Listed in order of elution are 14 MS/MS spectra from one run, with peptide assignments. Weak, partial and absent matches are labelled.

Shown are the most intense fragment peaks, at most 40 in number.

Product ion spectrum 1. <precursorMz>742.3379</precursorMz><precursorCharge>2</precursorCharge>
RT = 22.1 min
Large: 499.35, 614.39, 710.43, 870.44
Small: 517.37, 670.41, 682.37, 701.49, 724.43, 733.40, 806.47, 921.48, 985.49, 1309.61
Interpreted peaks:
m/z 870.44: y8
m/z 985.49: y9 +N(+0.98)
m/z 499.35: b3 +(+229.16)-GPD
m/z 614.39: b4 +N(+0.98)
m/z 701.49: b5 +S
m/z 1309.61: b11
m/z 733.40: p-H2O++
Candidate sequences:
- (+229.16)-GPDN(+0.98)SM(+15.99)GFGAER (confidence 90%)
Formula: C58[13C]4H95N16[15N]O23S

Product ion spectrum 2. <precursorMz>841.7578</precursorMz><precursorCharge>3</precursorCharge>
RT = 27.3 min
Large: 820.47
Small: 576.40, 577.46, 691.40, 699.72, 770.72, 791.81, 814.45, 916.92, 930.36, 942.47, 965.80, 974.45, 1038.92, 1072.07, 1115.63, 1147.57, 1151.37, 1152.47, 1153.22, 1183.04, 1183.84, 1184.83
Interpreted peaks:
m/z 576.40: y3 +EAK(+229.16)
m/z 820.47: y5 +ED
m/z 699.72: y8++ +GK(+229.16)Y
m/z 814.45: y10++ +TE
m/z 974.45: b14++
m/z 577.46: y3 13C
Candidate sequences:
- (+229.16)-SM(+15.99)EAGSSTEGK(+229.16)YEDEAK(+229.16) as its M+1 isotope (confidence 99%)
Formula: C97[13C]12H175N22[15N]3O40S

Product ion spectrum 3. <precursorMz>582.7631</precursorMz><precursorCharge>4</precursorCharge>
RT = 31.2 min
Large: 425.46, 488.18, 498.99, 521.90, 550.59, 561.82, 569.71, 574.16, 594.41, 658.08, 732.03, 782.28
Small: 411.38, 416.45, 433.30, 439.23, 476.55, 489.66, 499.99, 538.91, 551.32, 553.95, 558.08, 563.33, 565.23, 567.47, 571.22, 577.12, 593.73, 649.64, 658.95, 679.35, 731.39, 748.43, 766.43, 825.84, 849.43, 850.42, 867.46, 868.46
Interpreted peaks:
m/z 658.08: y11++
m/z 731.39: y12++ +F
m/z 488.18: y12+++
m/z 782.28: y13++ +T
m/z 521.90: y13+++
m/z 569.71: y15+++ +GS
m/z 565.23: b3 +(+229.16)-YGD
m/z 679.35: b5 +GG
m/z 766.43: b6 +S
m/z 867.46: b7 +T
m/z 748.43: b6-H2O
m/z 849.43: b7-H2O
m/z 594.41: a4
m/z 850.42: b7-H2O 13C
m/z 868.46: b7 13C
Candidate sequences:
- (+229.16)-YGDGGSTFQ(+0.98)STTGHC(+57.02)VHMR (confidence 40%)
- anything else (confidence 60%)

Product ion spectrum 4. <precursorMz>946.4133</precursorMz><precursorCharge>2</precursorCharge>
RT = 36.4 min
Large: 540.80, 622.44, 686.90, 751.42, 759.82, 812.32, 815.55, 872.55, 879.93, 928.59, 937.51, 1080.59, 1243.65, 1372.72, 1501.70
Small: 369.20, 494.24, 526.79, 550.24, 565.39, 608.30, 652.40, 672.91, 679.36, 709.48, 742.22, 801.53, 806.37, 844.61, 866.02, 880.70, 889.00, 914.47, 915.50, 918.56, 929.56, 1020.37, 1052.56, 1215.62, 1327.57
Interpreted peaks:
m/z 812.32: y6
m/z 1020.37: y8 +AH
m/z 1327.57: y11 +SGY
m/z 494.24: b2 +(+229.16)-TY
m/z 565.39: b3 +A
m/z 652.40: b4 +S
m/z 709.48: b5 +G
m/z 872.55: b6 +Y
m/z 1080.59: b8 +AH
m/z 540.80: b8++
m/z 1243.65: b9 +Y
m/z 622.44: b9++
m/z 1372.72: b10 +E
m/z 686.90: b10++
m/z 1501.70: b11 +E
m/z 751.42: b11++
m/z 815.55: b12++ +Q
m/z 879.93: b13++ +E
m/z 844.61: a6
m/z 1052.56: a8
m/z 1215.62: a9
m/z 937.51: p-H2O++
Candidate sequences:
- (+229.16)-TYASGYAHYEEQEN(+0.98) (confidence 98%)
Formula: C80[13C]4H115N18[15N]O31

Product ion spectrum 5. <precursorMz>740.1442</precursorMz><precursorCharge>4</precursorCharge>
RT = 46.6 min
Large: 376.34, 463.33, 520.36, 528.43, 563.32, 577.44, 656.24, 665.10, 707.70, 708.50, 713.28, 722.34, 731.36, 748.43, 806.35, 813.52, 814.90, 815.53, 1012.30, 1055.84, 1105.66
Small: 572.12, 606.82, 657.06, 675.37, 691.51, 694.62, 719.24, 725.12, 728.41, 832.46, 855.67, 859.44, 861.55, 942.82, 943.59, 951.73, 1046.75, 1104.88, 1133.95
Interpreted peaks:
m/z 376.34: y1 +K(+229.16)
m/z 463.33: y2 +S
m/z 520.36: y3 +G
m/z 577.44: y4 +G
m/z 691.51: y5 +N
m/z 748.43: y6 +G
m/z 665.10: y12++
m/z 951.73: y15++ +SEK(+229.16)
m/z 719.24: y18+++ +GPV
m/z 859.44: b7
m/z 528.43: b9++ +PV
m/z 814.90: b12++ +SEK(+229.16)
m/z 1012.30: b16++
m/z 1055.84: b17++ +S
m/z 1133.95: b19++ +VG
Candidate sequences:
- (+229.16)-EEAAGDGPVSEK(+229.16)PPAESVGNGGSK(+229.16) as its M+1 isotope (confidence 90%)
Formula: C117[13C]12H209N30[15N]3O45

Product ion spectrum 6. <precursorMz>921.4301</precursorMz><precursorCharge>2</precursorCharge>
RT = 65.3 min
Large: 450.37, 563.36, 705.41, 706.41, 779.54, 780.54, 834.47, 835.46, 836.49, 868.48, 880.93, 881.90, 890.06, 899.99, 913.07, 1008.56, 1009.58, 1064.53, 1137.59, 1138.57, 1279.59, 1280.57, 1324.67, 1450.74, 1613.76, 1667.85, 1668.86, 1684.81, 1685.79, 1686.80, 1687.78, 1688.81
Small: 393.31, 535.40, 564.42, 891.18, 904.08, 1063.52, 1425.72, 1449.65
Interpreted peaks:
m/z 705.41: y5
m/z 834.47: y6 +E
m/z 1063.52: y8 +ND
m/z 1279.59: y10 +SE
m/z 1449.65: y12 +GL
m/z 393.31: b1 +(+229.16)-Y
m/z 450.37: b2 +G
m/z 563.36: b3 +L
m/z 779.54: b5 +SE
m/z 1008.56: b7 +ND
m/z 1137.59: b8 +E
m/z 1667.85: b12
m/z 535.40: a3
Candidate sequences:
- (+229.16)-YGLSENDEWTQDR (confidence 99%)
Formula: C76[13C]4H117N20[15N]O29

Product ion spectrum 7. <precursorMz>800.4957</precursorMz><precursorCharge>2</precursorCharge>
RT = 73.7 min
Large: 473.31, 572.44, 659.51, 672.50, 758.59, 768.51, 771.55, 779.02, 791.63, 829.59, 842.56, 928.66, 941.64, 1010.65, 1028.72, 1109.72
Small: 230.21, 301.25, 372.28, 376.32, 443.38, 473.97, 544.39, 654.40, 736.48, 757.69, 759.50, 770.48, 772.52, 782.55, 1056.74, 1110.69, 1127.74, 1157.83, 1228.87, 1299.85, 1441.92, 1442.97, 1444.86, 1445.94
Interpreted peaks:
m/z 376.32: y1 +K(+229.16)
m/z 473.31: y2 +P
m/z 572.44: y3 +V
m/z 659.51: y4 +S
m/z 758.59: y5 +V
m/z 829.59: y6 +A
m/z 928.66: y7 +V
m/z 1056.74: y8 +Q
m/z 1157.83: y9 +T
m/z 1228.87: y10 +A
m/z 1299.85: y11 +A
m/z 301.25: b1 +(+229.16)-A
m/z 372.28: b2 +A
m/z 443.38: b3 +A
m/z 544.39: b4 +T
m/z 672.50: b5 +Q
m/z 771.55: b6 +V
m/z 842.56: b7 +A
m/z 941.64: b8 +V
m/z 1028.72: b9 +S
m/z 1127.74: b10 +V
m/z 654.40: b5-H2O
m/z 1010.65: b9-H2O
m/z 1109.72: b10-H2O
m/z 791.63: p-H2O++
m/z 759.50: y5 13C
m/z 772.52: b6 13C
Candidate sequences:
- (+229.16)-AAATQVAVSVPK(+229.16) (confidence 99%)
Formula: C66[13C]8H128N16[15N]2O20

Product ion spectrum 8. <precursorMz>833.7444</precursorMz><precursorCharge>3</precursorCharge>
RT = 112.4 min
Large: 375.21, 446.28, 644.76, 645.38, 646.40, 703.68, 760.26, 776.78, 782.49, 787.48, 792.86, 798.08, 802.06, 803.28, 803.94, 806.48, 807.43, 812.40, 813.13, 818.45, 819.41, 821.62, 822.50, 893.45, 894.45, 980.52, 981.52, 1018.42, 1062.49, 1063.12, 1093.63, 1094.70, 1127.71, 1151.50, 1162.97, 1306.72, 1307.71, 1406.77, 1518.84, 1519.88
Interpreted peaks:
m/z 375.21: y3 +EAR
m/z 446.28: y4 +A
m/z 806.48: y7 +C(+57.02)SL
m/z 893.45: y8 +S
m/z 980.52: y9 +S
m/z 1093.63: y10 +I
m/z 798.08: y15++
m/z 1306.72: b10
m/z 703.68: b11++ +V
m/z 1518.84: b12 +I
m/z 760.26: b12++
m/z 1062.49: b18++
m/z 1162.97: b20++ +EA
m/z 803.28: b13++ or b5
m/z 807.43: y7 13C
m/z 894.45: y8 13C
m/z 981.52: y9 13C
Candidate sequences:
- (+229.16)-EELDSTDTSVVISSC(+57.02)SLAEAR as its M+1 isotope (confidence 99%)
Formula: C99[13C]4H173N26[15N]O42S

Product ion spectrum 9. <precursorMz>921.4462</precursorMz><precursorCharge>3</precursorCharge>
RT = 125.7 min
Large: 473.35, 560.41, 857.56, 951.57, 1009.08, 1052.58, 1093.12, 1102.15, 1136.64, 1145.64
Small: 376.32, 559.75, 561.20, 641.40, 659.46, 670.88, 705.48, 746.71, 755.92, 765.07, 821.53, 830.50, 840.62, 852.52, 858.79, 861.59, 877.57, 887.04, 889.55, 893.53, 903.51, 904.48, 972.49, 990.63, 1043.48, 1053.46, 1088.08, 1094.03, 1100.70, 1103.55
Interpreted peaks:
m/z 376.32: y1 +K(+229.16)
m/z 473.35: y2 +P
m/z 560.41: y3 +S
m/z 659.46: y4 +V
m/z 861.59: y6 +DS
m/z 990.63: y7 +E
m/z 1103.55: y8 +L
m/z 670.88: b10++
m/z 830.50: b13++ +STM
m/z 887.04: b14++ +L
m/z 951.57: b15++ +E
m/z 1009.08: b16++ +D
m/z 1052.58: b17++ +S
m/z 1102.15: b18++ +V
m/z 1145.64: b19++ +S
m/z 972.49: y7-H2O
m/z 705.48: b11-H2O++
m/z 755.92: b12-H2O++
m/z 821.53: b13-H2O++
m/z 1043.48: b17-H2O++
m/z 1093.12: b18-H2O++
m/z 1136.64: b19-H2O++
Candidate sequences:
- (+229.16)-DHFGLEGD(-18.01)EESTMLEDSVSPK(+229.16) (confidence 30%)
- (+229.16)-D(-18.01)HFGLEGDEESTMLEDSVSPK(+229.16) (confidence 25%)
- (+229.16)-DHFGLEGDE(-18.01)ESTMLEDSVSPK(+229.16) (confidence 5%)
- (+229.16)-DHFGLEGDEE(-18.01)STMLEDSVSPK(+229.16) (confidence 5%)
- anything else (confidence 35%)

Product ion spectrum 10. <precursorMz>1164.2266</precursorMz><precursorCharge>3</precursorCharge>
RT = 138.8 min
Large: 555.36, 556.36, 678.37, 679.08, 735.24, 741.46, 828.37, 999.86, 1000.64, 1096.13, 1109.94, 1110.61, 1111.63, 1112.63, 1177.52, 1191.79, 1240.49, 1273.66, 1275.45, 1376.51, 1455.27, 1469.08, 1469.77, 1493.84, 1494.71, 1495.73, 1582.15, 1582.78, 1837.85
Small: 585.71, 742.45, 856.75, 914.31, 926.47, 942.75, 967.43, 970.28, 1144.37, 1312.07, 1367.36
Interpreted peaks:
m/z 555.36: y5
m/z 741.46: y6 +W
m/z 926.47: y9 +GGA
m/z 1110.61: y11 +PS
m/z 1273.66: y12 +Y
m/z 1493.84: y14 +GY
m/z 585.71: b10++
m/z 678.37: b11++ +W
m/z 735.24: b12++ +L
m/z 828.37: b14++ +GE
m/z 856.75: b15++ +G
m/z 999.86: b19++
m/z 1109.94: b21++ +GY
m/z 1312.07: b25++
m/z 1469.08: b28++ +GAW
m/z 1582.15: b30++ or y32++
m/z 742.45: y6 13C
m/z 1111.63: y11 13C
m/z 1494.71: y14 13C
Candidate sequences:
- (+229.16)-VR(+14.02)GGGPAETTWLGEGGGGDGYYPSGGAWPEPGR (confidence 30%)
- anything else (confidence 70%)

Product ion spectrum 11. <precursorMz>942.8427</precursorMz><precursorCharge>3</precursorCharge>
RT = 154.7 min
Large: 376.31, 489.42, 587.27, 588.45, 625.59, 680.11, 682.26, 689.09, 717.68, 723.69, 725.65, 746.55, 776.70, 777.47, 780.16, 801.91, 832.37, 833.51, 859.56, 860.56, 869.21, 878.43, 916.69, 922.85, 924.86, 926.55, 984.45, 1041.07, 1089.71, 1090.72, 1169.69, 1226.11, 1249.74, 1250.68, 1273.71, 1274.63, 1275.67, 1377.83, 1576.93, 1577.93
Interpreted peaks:
m/z 376.31: y1 +K(+229.16)
m/z 489.42: y2 +L
m/z 588.45: y3 +V
m/z 717.68: y4 +E
m/z 1089.71: y8
m/z 1249.74: y9 +C(+57.02)
m/z 625.59: y9++
m/z 682.26: y10++ +I
m/z 725.65: y11++ +S
m/z 984.45: y16++
m/z 746.55: b5
m/z 859.56: b6 +L
m/z 689.09: b11++
m/z 1576.93: b13 +SI
m/z 869.21: b14++ +C(+57.02)
m/z 1226.11: b21++
m/z 926.55: y15-H2O++
m/z 680.11: b11-H2O++
m/z 723.69: b12-H2O++
m/z 780.16: b13-H2O++
m/z 860.56: b6 13C
m/z 1090.72: y8 13C
m/z 1250.68: y9 13C
Candidate sequences:
- (+229.16)-STSQILPSM(+15.99)SVSIC(+57.02)PSSTEVLK(+229.16) as its M+1 isotope (confidence 90%)
Formula: C115[13C]8H211N27[15N]2O41S2

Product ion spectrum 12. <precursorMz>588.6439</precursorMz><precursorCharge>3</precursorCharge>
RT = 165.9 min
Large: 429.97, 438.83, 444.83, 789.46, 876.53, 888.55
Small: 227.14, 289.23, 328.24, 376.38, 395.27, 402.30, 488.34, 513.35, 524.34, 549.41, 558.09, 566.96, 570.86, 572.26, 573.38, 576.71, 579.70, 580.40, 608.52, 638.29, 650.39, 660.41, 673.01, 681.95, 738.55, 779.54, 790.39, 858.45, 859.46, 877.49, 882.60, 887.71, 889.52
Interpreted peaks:
m/z 402.30: y3 +LNR
m/z 549.41: y4 +F
m/z 650.39: y5 +T
m/z 779.54: y6 +E
m/z 876.53: y7 +P
m/z 438.83: y7++
m/z 488.34: y8++ +V
m/z 513.35: b3 +(+229.16)-PAD
m/z 660.41: b4 +F
m/z 789.46: b5 +E
m/z 395.27: b5++
m/z 888.55: b6 +V
m/z 444.83: b6++
m/z 681.95: b10++
m/z 738.55: b11++ +L
m/z 858.45: y7-H2O
m/z 429.97: y7-H2O++
m/z 673.01: b10-H2O++
m/z 790.39: b5 13C
m/z 859.46: y7-H2O 13C
m/z 877.49: y7 13C
m/z 889.52: b6 13C
Candidate sequences:
- (+229.16)-PADFEVPETFLNR (confidence 99%)
Formula: C78[13C]4H123N18[15N]O24

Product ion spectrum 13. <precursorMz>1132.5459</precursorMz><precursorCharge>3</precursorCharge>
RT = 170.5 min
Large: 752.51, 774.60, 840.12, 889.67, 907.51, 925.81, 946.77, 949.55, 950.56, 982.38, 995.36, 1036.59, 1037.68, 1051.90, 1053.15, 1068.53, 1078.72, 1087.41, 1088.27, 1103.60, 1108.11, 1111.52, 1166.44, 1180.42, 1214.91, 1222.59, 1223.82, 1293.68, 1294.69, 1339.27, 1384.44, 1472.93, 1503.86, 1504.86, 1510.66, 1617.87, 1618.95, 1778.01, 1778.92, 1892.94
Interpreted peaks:
m/z 949.55: y6
m/z 1036.59: y7 +S
m/z 1222.59: y8 +W
m/z 1293.68: y9 +A
m/z 1503.86: y11 +PI
m/z 752.51: y11++
m/z 1617.87: y12 +N
m/z 774.60: b11++
m/z 840.12: b12++ +M
m/z 1778.01: b13 +V
m/z 889.67: b13++
m/z 946.77: b14++ +N
m/z 995.36: b15++ +P
m/z 1051.90: b16++ +I
m/z 1087.41: b17++ +A
m/z 1180.42: b18++ +W
m/z 1223.82: b19++ +S
m/z 1510.66: b24++
m/z 1214.91: b19-H2O++
m/z 950.56: y6 13C
m/z 1037.68: y7 13C
m/z 1294.69: y9 13C
m/z 1504.86: y11 13C
m/z 1618.95: y12 13C
Candidate sequences:
- (+229.16)-LYHEEGTQEC(+57.02)AMVNPIAWSPESMEK(+229.16) as its M+1 isotope (confidence 55%)
- (+229.16)-LYHEEGTQEC(+57.02)AMVN(+0.98)PIAWSPESMEK(+229.16) (confidence 25%)
- (+229.16)-LYHEEGTQ(+0.98)EC(+57.02)AMVNPIAWSPESMEK(+229.16) (confidence 10%)

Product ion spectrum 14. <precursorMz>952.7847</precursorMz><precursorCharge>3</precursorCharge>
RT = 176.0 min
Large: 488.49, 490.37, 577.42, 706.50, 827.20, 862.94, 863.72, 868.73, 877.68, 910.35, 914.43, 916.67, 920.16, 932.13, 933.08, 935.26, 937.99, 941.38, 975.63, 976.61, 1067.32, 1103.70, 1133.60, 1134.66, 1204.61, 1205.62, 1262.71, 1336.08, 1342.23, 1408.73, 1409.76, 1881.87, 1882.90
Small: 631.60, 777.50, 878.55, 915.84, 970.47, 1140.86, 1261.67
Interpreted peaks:
m/z 490.37: y3 +GGK(+229.16)
m/z 577.42: y4 +S
m/z 706.50: y5 +E
m/z 777.50: y6 +A
m/z 878.55: y7 +T
m/z 975.63: y8 +P
m/z 488.49: y8++
m/z 1103.70: y9 +Q
m/z 970.47: b6
m/z 1133.60: b7 +Y
m/z 1261.67: b9 +AG
m/z 631.60: b9++
m/z 1408.73: b10 +F
m/z 877.68: b13++ +DET
m/z 1881.87: b14 +Q
m/z 941.38: b14++
m/z 1140.86: b18++
m/z 935.26: y16-H2O++
m/z 868.73: b13-H2O++
m/z 1067.32: b17-H2O++
m/z 827.20: y14++ or b12++
m/z 1204.61: b8 or y10
m/z 976.61: y8 13C
m/z 1134.66: b7 13C
m/z 1409.76: b10 13C
Candidate sequences:
- (+229.16)-FYFN(-17.03)GEYAGFDETQPTAESGGK(+229.16) (confidence 65%)
- anything else (confidence 35%)

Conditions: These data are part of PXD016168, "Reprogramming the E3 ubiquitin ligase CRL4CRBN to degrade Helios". Sampled organism(s): Homo sapiens. Recorded for this sample: run type: fraction series; strain: Jurkat; material: cells; health: T-cell acute lymphoblastic leukemia cell line; time: 4 hours; tmt channels: vehicle (DMSO) x3, ALV1 1 µM, ALV2 1 µM; fraction: 16. Cleavage enzyme: trypsin. The instrument in this experiment was Orbitrap Fusion Lumos; ions were fragmented by CID. Fragment tolerance: 0.5 m/z.